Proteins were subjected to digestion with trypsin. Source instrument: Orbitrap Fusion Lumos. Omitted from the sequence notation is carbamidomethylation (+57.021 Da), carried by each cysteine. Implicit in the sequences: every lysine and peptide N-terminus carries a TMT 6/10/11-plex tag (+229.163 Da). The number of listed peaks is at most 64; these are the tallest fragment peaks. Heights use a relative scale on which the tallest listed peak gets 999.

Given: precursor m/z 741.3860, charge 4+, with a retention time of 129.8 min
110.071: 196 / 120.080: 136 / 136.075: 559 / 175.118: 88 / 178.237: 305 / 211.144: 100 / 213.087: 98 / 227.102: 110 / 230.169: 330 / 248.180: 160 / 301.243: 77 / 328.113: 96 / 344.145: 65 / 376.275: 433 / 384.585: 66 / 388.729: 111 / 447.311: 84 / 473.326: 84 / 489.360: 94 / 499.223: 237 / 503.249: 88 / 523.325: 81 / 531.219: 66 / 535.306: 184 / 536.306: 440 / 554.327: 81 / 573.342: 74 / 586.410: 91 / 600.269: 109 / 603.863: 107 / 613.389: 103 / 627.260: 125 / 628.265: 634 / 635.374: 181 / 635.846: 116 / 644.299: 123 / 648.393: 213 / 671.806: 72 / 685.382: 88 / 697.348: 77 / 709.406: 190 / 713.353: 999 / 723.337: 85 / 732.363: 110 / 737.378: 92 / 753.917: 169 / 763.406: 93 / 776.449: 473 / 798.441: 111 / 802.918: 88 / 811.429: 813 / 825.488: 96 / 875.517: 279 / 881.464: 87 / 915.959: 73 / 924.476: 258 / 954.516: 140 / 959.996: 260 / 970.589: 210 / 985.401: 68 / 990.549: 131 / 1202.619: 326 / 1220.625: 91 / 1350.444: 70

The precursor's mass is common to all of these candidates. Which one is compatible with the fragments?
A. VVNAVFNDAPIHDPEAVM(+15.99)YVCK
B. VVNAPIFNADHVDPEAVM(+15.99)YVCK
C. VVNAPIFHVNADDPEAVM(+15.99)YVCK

Answer: C
Series b and y, matched ions: 9 for A, 10 for B and 12 for C.

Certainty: very strong, 99%
Assigned peaks: 376.275 is y1; 536.306 is y2; 635.374 is y3; 798.441 is y4; 613.389 is b4; 970.589 is b7; 554.327 is b8++; 603.863 is b9++; 753.917 is b12++; 811.429 is b13++; 924.476 is b15++; 959.996 is b16++; 802.918 is b13-NH3++; 915.959 is b15-NH3++; 301.243 is a1; 328.113 is internal-DDP; 110.071 is H immonium; 120.080 is F immonium; 136.075 is Y immonium; 230.169 is intact tag